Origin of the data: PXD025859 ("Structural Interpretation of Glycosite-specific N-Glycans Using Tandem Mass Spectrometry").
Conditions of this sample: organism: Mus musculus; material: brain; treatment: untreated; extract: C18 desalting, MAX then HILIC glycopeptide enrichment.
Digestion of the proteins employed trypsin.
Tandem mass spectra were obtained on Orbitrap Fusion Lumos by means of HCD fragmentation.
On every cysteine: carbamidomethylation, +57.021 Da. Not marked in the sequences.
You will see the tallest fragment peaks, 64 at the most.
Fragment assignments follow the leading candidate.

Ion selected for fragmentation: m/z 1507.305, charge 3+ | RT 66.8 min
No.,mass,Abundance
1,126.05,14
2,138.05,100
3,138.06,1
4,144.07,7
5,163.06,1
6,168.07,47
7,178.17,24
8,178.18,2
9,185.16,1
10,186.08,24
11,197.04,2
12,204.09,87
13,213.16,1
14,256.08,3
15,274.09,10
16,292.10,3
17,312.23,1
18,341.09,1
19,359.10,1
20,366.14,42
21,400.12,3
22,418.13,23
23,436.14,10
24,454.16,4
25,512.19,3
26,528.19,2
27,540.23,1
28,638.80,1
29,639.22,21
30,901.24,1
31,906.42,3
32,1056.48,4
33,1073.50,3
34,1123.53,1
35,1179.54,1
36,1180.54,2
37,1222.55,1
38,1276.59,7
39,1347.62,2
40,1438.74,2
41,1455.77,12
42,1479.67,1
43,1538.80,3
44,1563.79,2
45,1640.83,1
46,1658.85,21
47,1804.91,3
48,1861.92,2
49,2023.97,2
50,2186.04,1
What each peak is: 1073.50 y10, 213.16 b2 +VL, 312.23 b3 +V, 1056.48 y10-NH3, 185.16 a2, 138.05 HexNAc fragment oxonium, 144.07 HexNAc fragment oxonium, 168.07 HexNAc-2H2O oxonium, 186.08 HexNAc-H2O oxonium, 204.09 HexNAc oxonium, 274.09 NeuAc-H2O oxonium, 292.10 NeuAc oxonium, 366.14 HexHexNAc oxonium, 528.19 Hex2HexNAc oxonium, 1455.77 Y0, 1658.85 Y1, 1861.92 Y2, 2023.97 Y3, 2186.04 Y4, 540.23 int. PPSEE
Match: VLVAPPSEEANTTK with an N-glycan of about 3064 Da, composition not settled 90%
Precursor neutral mass: 4518.893 Da